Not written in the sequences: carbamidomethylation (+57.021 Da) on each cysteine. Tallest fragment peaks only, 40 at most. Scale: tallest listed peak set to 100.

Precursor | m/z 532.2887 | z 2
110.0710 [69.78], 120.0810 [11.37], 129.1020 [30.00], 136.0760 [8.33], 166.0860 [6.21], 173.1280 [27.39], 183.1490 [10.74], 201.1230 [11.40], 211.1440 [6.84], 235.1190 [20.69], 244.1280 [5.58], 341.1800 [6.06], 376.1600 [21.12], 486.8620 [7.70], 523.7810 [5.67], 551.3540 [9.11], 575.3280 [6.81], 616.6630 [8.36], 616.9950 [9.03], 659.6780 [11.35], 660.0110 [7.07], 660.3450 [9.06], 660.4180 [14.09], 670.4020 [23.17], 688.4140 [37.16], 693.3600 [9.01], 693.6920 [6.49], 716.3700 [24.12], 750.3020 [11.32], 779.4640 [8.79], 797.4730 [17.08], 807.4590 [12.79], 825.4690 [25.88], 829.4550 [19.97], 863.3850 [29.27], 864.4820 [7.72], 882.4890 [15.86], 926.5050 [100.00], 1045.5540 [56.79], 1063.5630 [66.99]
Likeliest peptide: HPIVQLHGY - very high, 99%
Formula: C50H74N14O12
Error: +1.7 ppm
Intensity explained: 65%
Bonds covered: 7 of 8
Neutral mass: 1062.563 Da
Order taken from the database: V4-Q5
Labelled peaks:
110.0710 → Imm-H
136.0760 → Imm-Y
183.1490 → internal PI-CO
211.1440 → internal PI
235.1190 → b2
376.1600 → y3
551.3540 → internal PIVQL
575.3280 → b5
660.4180 → a6
670.4020 → b6-H2O
688.4140 → b6
716.3700 → y6
797.4730 → a7
807.4590 → b7-H2O
825.4690 → b7
829.4550 → y7
864.4820 → b8-H2O
882.4890 → b8
926.5050 → y8
1063.5630 → precursor

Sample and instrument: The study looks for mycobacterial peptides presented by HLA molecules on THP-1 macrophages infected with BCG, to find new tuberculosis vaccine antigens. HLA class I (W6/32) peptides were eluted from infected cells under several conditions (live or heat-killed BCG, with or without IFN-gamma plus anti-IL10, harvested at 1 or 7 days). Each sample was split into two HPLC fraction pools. Keep in mind that nobody digested this sample with a protease before measuring it. Instrument for these spectra: Orbitrap Fusion Lumos.